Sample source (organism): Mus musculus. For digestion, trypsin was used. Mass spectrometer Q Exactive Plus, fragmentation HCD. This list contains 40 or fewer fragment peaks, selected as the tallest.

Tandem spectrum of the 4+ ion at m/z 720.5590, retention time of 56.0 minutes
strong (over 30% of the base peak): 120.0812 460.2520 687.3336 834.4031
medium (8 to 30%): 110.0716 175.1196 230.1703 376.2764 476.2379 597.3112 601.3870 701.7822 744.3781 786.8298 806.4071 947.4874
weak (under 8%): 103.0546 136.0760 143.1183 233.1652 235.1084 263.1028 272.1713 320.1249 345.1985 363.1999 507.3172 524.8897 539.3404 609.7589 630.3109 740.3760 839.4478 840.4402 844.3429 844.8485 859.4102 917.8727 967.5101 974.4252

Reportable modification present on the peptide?
Yes - a TMT 6/10/11-plex tag on the N-terminus and phosphorylation on S12.

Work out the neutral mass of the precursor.
2878.207 Da [(m/z − 1.00728) × 4].

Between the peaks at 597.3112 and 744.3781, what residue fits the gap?
It works out to 147.0669, which fits phenylalanine (F) (residue mass 147.0684).

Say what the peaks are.
120.0812 is imm(F); 460.2520 is y4; 834.4031 is b6; 687.3336 is b5; 806.4071 is a6; 947.4874 is b7; 476.2379 is b2; 597.3112 is y5; 701.7822 is y12-H3PO4²⁺; 230.1703 is tag ion; 110.0716 is imm(H); 786.8298 is y14-H3PO4²⁺; 175.1196 is y1; 744.3781 is y6; 345.1985 is b1; 320.1249 is int FDG; 844.8485 is y15-H3PO4²⁺ 13C; 974.4252 is y8; 859.4102 is y7; 844.3429 is y15-H3PO4²⁺; 363.1999 is y3; 609.7589 is y10²⁺; 630.3109 is b4; 235.1084 is int FD-CO; 263.1028 is int FD; 917.8727 is y16-H3PO4²⁺

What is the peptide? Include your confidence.
(tmt)-DMPGGFLFDGLS(ph)DDEDDFHPSTR
Match confidence: almost certain
Runners-up: none found

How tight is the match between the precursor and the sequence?
That is an error of +2.5 ppm, since the calculated m/z is 720.5572.

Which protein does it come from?
Ubiquitin-like protein 7 (Ubl7, Q91W67), residues 219 to 241.

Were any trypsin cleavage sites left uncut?
No.

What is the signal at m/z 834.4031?
Assignment for m/z 834.4031: b6, i.e. the first 6 residues (DMPGGF), charge 1+.